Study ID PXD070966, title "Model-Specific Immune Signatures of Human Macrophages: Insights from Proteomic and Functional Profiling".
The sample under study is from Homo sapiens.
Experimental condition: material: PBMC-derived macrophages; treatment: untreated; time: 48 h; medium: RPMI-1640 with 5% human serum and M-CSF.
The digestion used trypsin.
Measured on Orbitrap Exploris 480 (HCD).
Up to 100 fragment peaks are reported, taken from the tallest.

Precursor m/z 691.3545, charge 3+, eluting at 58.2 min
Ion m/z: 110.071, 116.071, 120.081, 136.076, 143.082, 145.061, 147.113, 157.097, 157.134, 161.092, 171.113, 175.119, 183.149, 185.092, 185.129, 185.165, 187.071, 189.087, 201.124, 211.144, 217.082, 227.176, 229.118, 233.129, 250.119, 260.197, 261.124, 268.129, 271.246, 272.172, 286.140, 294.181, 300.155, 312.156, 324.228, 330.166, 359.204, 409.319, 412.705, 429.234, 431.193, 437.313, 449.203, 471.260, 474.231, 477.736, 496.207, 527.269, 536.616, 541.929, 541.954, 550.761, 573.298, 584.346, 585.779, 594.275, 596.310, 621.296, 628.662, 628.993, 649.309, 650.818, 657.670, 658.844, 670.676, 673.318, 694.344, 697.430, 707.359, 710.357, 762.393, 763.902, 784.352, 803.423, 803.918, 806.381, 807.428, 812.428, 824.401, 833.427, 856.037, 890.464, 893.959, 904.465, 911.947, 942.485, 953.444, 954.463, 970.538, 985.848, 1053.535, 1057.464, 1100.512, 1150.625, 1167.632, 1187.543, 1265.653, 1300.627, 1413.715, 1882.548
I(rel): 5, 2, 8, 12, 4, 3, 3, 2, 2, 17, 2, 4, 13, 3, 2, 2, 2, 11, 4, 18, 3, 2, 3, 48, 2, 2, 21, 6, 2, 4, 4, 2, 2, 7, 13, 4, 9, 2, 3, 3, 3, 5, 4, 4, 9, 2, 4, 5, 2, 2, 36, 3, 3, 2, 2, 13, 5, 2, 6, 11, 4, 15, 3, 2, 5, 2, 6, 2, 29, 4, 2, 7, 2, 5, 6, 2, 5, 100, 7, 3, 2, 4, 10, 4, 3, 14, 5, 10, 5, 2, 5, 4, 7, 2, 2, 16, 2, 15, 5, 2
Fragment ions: [(812.428, "y14 2+"), (233.129, "internal PY-CO"), (707.359, "y12 2+"), (261.124, "internal PY"), (211.144, "internal PI"), (161.092, "a2"), (1187.543, "y10"), (1300.627, "y11"), (650.818, "y11 2+"), (942.485, "y16 2+"), (594.275, "y10 2+"), (183.149, "internal PI-CO"), (324.228, "internal PII"), (136.076, "immonium Y"), (189.087, "b2"), (628.993, "y16 3+ 13C"), (893.959, "y15 2+"), (359.204, "y3"), (474.231, "y4"), (120.081, "immonium F"), (763.902, "y13 2+"), (824.401, "y7"), (1100.512, "y9"), (628.662, "y16 3+"), (268.129, "b3-H2O"), (803.918, "y14-NH3 2+"), (437.313, "internal PIIL"), (596.310, "y15 3+"), (110.071, "immonium H"), (953.444, "y8"), (1413.715, "y12"), (803.423, "y14-H2O 2+"), (175.119, "y1"), (272.172, "y2"), (710.357, "y6"), (449.203, "b4"), (286.140, "b3"), (201.124, "internal LS"), (471.260, "internal PYPI"), (185.092, "internal SP"), (573.298, "y5"), (657.670, "y17 3+"), (550.761, "y9 2+"), (431.193, "b4-H2O"), (412.705, "y7 2+"), (584.346, "internal PYPII"), (157.097, "internal SP-CO"), (227.176, "internal II"), (697.430, "internal PYPIIL")]
Top hit: TSPYPIILSFENHVDSPR (very high, 99%)
Modified residues: none
Elemental formula: C94H142N24O29
Calculated mass: 2071.0375 Da
Share of listed intensity explained: 74%
From protein: 1-phosphatidylinositol 4,5-bisphosphate phosphodiesterase beta-2 (PLCB2, Q00722)
Organism: Homo sapiens
Precursor neutral mass: 2071.042 Da
Order taken from the database: none